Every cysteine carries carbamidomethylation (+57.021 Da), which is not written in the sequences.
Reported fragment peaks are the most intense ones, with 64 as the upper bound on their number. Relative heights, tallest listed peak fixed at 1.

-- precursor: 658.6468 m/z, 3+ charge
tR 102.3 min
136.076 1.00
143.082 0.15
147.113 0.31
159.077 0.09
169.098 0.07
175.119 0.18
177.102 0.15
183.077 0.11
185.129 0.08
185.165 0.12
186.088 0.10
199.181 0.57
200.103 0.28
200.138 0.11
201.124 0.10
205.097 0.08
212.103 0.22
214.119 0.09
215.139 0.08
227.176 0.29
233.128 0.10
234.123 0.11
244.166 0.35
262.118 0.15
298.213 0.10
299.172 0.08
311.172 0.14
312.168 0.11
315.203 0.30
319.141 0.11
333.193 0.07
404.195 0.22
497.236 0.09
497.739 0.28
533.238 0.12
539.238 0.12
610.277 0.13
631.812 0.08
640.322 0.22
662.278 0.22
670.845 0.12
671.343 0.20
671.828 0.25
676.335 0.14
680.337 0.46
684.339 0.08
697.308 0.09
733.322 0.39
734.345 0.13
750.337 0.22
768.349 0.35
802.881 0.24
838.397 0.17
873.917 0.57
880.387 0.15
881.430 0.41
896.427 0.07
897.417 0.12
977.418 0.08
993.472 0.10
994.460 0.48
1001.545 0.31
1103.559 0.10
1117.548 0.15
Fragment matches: 147.113 = y1 +K, 244.166 = y2 +P, 404.195 = y3 +C, 533.238 = y4 +E, 662.278 = y5 +E, 733.322 = y6 +A, 880.387 = y7 +F, 539.238 = b5, 610.277 = b6 +A, 697.308 = b7 +S, 768.349 = b8 +A, 881.430 = b9 +L, 750.337 = b8-H2O
Match: VCAHAASALVNFAEECPK - high, 99%
Theoretical neutral mass: 1972.9135 Da
Matched intensity: 24%
Bonds covered: 12 of 17
Stretches of unproven order: V1-A5, V10-N11

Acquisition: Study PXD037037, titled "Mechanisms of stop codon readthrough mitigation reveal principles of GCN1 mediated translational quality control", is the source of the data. The study's record names Caenorhabditis elegans and Homo sapiens. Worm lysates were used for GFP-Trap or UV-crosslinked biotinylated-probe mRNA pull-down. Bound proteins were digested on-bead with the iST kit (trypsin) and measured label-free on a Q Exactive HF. Protease for the digest: trypsin. MS2 spectra: HCD, acquired on Q Exactive HF.